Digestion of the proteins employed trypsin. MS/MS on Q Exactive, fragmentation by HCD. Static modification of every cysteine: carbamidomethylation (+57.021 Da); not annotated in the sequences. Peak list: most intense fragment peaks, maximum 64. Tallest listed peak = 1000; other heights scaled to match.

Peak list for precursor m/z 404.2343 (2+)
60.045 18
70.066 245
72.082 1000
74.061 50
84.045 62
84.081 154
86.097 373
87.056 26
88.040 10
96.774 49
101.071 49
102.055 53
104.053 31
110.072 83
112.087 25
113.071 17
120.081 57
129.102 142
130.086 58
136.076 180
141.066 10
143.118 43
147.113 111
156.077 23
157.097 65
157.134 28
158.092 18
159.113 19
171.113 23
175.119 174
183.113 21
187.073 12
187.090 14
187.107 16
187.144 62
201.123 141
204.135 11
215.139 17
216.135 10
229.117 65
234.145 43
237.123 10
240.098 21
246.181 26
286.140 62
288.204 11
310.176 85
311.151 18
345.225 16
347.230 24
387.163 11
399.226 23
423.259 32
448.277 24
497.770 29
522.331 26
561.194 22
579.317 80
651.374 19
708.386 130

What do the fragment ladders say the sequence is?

The precursor has m/z 404.2343 and charge 2+, which gives a neutral mass of 806.454 Da.

From the C-terminus, the y series, with water plus one proton (19.018) as its origin:
y1 147.113: +128.095 = K
y2 310.176: +163.063 = Y
y3 423.259: +113.083 = L/I
y4 522.331: +99.072 = V
y5 651.374: +129.043 = E
y6 708.386: +57.012 = G
MH+ minus the last y ion: 99.08 = V

Here is the b series, read from the N-terminus and starting from a proton (1.007):
b? 157.097: +156.090 = a mass that would fit R, or G + V
b? 286.140: +129.043 = E

VGEVIYK matches; calculated mass 806.454 Da. Caveat: nothing in these steps tells L from I.

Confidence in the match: 0.99
Peak labels: 72.082 = immonium V, 86.097 = immonium L/I, 136.076 = immonium Y, 84.081 = immonium K-NH3, 129.102 = a2, 201.123 = EV-CO internal, 708.386 = y6, 147.113 = y1, 310.176 = y2, 157.097 = b2, 229.117 = EV internal, 84.045 = immonium E-H2O, 286.140 = b3, 130.086 = y1-NH3, 102.055 = immonium E, 423.259 = y3, 522.331 = y4, 399.226 = GEVI internal, 651.374 = y5, 187.073 = GE internal